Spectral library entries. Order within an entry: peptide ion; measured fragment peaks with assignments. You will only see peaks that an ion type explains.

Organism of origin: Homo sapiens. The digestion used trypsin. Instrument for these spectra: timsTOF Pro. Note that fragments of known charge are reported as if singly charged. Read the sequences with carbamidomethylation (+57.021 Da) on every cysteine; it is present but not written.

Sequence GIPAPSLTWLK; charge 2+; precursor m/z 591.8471
	256.1287 (rel. 0.04) <internal-APS>
	422.7506 (rel. 0.25) <y7++>
	458.2694 (rel. 0.04) <y8++>
	514.3005 (rel. 0.03) <internal-LTWL>
	547.3285 (rel. 0.08) <y4>
	660.4163 (rel. 0.04) <y5>
	747.4395 (rel. 0.10) <y6>
	844.4948 (rel. 1.00) <y7>
	915.5391 (rel. 0.13) <y8>
	1012.5790 (rel. 0.62) <y9>
Confidence: 99%

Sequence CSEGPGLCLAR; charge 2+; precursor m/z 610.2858
	230.0589 (rel. 0.17) <b2-H2O>
	359.2363 (rel. 0.12) <y3>
	377.1108 (rel. 0.20) <b3>
	519.2684 (rel. 0.46) <y4>
	632.3495 (rel. 0.23) <y5>
	689.3801 (rel. 0.54) <y6>
	786.4297 (rel. 1.00) <y7>
	843.4529 (rel. 0.74) <y8>
	844.4545 (rel. 0.77) <y8 M+1>
	972.4991 (rel. 0.45) <y9>
Confidence: 90%